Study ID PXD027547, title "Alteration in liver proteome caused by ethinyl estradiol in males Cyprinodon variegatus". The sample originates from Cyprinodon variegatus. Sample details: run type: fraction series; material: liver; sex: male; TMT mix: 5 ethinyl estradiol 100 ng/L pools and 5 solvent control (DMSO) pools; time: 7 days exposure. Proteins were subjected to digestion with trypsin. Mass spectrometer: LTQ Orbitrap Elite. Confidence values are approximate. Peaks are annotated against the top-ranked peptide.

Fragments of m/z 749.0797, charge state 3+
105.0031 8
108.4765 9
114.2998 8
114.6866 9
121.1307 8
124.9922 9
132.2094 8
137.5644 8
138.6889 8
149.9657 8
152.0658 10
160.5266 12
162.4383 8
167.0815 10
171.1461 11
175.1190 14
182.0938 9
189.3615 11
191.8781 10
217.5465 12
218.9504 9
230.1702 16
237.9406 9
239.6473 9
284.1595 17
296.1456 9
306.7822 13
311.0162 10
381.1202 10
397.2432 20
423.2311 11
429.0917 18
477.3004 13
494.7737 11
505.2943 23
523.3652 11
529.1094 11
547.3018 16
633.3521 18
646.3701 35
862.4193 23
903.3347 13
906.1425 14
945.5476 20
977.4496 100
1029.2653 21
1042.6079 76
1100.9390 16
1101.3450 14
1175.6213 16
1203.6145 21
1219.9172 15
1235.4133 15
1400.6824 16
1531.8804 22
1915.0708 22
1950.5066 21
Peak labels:
175.1190: y1 +R
547.3018: y4 +LMQ
646.3701: y5 +V
945.5476: y8 +SVL
1042.6079: y9 +P
505.2943: b3 +(+229.16)-FGA
633.3521: b4 +Q
862.4193: b6 +ND
977.4496: b7 +D
1203.6145: b9 +LL
477.3004: a3
1175.6213: a9
284.1595: int. PSV
397.2432: int. LPSV
230.1702: whole tag
Candidate sequences: {"(+229.16)-FGAQNDDLLPSVLVLMQR": "99%"}
Modified residues: a TMT 6/10/11-plex tag on the N-terminus
Chemical formula: C97[13C]4H166N25[15N]O29S
Intensity explained: 46%
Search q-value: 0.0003
From protein: Coatomer subunit gamma (A0A3Q2E3N3)
Observed mass: 2244.217 Da